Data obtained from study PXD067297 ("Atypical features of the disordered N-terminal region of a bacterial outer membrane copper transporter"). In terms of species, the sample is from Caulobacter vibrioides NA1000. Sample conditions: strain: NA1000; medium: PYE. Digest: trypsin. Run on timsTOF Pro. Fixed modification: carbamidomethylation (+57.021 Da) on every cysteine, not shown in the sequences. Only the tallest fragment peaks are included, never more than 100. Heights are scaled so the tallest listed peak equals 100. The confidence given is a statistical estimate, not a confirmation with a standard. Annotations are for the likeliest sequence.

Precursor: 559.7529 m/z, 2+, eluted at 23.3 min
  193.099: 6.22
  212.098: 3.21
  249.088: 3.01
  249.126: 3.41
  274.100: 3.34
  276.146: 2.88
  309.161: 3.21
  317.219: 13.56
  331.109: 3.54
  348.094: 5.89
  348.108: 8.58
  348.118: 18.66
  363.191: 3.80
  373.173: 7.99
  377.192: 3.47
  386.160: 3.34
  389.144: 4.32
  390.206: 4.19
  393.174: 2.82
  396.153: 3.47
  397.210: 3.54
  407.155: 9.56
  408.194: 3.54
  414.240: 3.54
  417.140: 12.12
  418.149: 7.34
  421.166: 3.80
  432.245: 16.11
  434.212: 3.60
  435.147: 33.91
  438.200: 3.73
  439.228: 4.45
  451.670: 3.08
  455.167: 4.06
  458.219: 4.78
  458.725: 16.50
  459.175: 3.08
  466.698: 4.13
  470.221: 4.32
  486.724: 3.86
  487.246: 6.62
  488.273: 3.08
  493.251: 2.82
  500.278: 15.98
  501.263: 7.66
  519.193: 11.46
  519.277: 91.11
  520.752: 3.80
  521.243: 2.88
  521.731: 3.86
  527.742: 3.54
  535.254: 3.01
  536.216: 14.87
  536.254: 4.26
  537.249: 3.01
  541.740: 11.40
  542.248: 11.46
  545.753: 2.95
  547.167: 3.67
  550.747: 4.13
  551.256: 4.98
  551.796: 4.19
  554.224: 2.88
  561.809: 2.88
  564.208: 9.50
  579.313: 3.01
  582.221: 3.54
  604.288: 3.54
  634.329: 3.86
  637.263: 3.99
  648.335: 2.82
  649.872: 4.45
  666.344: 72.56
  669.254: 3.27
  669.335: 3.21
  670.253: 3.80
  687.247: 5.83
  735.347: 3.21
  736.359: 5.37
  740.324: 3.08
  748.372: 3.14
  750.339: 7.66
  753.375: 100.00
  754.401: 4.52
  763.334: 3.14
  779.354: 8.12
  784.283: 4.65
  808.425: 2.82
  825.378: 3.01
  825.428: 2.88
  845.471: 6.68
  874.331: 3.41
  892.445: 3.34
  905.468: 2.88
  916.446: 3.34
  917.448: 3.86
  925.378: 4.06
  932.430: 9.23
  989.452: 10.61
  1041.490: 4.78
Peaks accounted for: 317.219 is y(3) +AVK, 432.245 is y(4) +D, 519.277 is y(5) +S, 932.430 is y(8) +YSY, 989.452 is y(9) +G, 414.240 is y(4)-H2O, 501.263 is y(5)-H2O, 486.724 is y(9)-NH3++, 582.221 is b(5)-H2O, 669.254 is b(6)-H2O, 784.283 is b(7)-H2O, 550.747 is precursor-H2O++, 373.173 is int SDAV
Candidate sequences:
- EGYSYSDAVK: confident, 99%
Mods: none
Molecular formula: C49H71N11O19
Precursor error: -1.4 ppm
Explained intensity: 22%
Cleavages seen: 5 of 9
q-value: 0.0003
Neutral mass: 1117.491 Da
Order taken from the database: Y3-Y5, A8-K10